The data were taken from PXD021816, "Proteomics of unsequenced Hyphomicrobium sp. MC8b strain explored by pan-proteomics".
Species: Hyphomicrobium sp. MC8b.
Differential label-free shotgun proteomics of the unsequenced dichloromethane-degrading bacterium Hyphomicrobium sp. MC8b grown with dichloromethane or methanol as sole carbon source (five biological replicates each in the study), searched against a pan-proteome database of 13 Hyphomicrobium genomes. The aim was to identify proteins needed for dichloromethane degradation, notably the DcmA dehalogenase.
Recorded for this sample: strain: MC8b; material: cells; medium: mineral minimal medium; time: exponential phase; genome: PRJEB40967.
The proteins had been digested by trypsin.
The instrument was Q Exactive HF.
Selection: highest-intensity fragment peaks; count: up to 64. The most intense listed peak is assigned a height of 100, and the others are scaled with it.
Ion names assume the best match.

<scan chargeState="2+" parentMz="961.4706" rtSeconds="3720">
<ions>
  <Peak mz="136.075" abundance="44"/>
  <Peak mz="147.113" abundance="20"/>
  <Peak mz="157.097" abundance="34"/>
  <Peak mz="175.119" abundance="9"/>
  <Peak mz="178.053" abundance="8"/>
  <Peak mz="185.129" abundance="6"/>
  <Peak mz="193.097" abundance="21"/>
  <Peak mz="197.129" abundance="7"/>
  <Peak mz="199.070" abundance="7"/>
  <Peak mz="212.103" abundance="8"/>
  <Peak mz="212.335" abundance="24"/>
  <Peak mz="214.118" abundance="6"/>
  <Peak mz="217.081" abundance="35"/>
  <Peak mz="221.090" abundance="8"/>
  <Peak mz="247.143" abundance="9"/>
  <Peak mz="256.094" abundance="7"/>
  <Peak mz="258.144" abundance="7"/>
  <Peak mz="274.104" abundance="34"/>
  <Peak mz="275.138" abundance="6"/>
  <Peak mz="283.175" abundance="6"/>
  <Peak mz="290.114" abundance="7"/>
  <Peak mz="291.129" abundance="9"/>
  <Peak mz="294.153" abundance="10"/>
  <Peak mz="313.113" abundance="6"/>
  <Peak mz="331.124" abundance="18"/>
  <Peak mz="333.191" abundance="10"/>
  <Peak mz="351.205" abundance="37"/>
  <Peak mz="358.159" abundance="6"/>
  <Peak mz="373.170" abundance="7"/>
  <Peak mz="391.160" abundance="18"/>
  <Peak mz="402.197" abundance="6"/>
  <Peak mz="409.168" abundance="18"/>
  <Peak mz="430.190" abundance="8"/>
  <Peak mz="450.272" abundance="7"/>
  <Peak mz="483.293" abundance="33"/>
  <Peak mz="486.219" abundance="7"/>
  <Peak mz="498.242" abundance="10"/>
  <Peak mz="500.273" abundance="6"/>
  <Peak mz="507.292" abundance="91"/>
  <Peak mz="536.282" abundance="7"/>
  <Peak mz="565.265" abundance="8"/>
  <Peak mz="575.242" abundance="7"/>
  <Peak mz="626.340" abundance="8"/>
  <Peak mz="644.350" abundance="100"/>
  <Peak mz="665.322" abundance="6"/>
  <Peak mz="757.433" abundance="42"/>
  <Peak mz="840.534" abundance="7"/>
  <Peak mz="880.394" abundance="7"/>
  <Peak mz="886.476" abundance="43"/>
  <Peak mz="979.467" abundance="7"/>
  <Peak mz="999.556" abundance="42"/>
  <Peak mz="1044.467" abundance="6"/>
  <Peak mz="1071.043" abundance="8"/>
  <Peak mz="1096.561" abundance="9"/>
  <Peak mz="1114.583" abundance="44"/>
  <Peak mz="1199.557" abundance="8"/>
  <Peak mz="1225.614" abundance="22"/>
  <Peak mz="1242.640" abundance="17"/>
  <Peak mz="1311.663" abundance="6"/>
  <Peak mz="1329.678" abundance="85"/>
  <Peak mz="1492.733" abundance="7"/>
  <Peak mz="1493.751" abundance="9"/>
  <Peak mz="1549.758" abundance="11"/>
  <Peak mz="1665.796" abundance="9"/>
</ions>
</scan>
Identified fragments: 136.08: Imm-Y | 147.11: y1 | 157.10: b2 | 193.10: internal GY-CO | 199.07: internal TD-H2O | 214.12: internal GVG | 217.08: internal TD | 221.09: internal GY | 256.09: internal TDG-H2O | 258.14: b3 | 274.10: internal TDG | 294.15: internal HGV | 313.11: internal SQD-H2O | 331.12: internal SQD | 333.19: y3-H2O | 351.21: y3 | 358.16: internal DLE | 373.17: b4 | 402.20: a5 | 430.19: b5 | 450.27: y4 | 486.22: internal QDLE | 507.29: y5 | 575.24: b6-H2O | 644.35: y6 | 757.43: y7 | 886.48: y8 | 999.56: y9 | 1096.56: y10-H2O | 1114.58: y10 | 1225.61: y11-NH3 | 1242.64: y11 | 1311.66: y12-H2O | 1329.68: y12 | 1492.73: y13 | 1549.76: y14
Plausible peptides:
  GVTDGYSQDLEIHGVGFK, 99%
PTMs: none; Molecular formula: C85H128N22O29; Theoretical neutral mass: 1920.9218 Da; Precursor mass error: +2.5 ppm; Share of listed intensity explained: 76%; Backbone bonds with an ion: 15 of 17; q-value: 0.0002; Measured neutral mass: 1920.927 Da